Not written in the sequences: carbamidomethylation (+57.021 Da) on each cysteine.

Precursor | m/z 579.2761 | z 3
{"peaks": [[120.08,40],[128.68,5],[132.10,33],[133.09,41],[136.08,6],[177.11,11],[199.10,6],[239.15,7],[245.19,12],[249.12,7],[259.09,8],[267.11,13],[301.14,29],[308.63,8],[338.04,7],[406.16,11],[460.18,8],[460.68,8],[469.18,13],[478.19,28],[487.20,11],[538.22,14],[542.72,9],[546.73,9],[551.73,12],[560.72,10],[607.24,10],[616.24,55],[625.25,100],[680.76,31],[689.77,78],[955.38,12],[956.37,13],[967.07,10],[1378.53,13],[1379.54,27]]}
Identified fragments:
ion	m/z
F immonium	120.08
y1	132.10
y2	245.19
int TF	249.12
int EE	259.09
b2	267.11
int FEE	406.16
b8-H2O²⁺	478.19
b8²⁺	487.20
b9-H2O²⁺	551.73
b9²⁺	560.72
b10-H2O²⁺	616.24
b10²⁺	625.25
b11-H2O²⁺	680.76
b11²⁺	689.77
b8-H2O	955.38
b11	1378.53
First choice: EHHDHDTTFEEIII
Conf.: 0.99
Modified residues: none
Formula: C76H110N20O27
Calculated monoisotopic mass: 1734.7849 Da
Backbone bonds with an ion: 7 of 13
Protein match: Hisactophilin-1 (hatA, P13231)
Residues: 105-118

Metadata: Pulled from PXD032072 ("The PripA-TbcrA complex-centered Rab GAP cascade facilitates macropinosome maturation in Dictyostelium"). organism=Dictyostelium discoideum. The study identifies the PripA-TbcrA complex acting as a Rab GAP cascade during macropinosome maturation in Dictyostelium. Proteins bound to PripA-GFP were pulled down with anti-GFP beads, separated by SDS-PAGE, and each lane was cut into three slices for LC-MS/MS. Enzymatic digestion was performed using trypsin. Spectra were acquired by HCD fragmentation; the instrument was Q Exactive.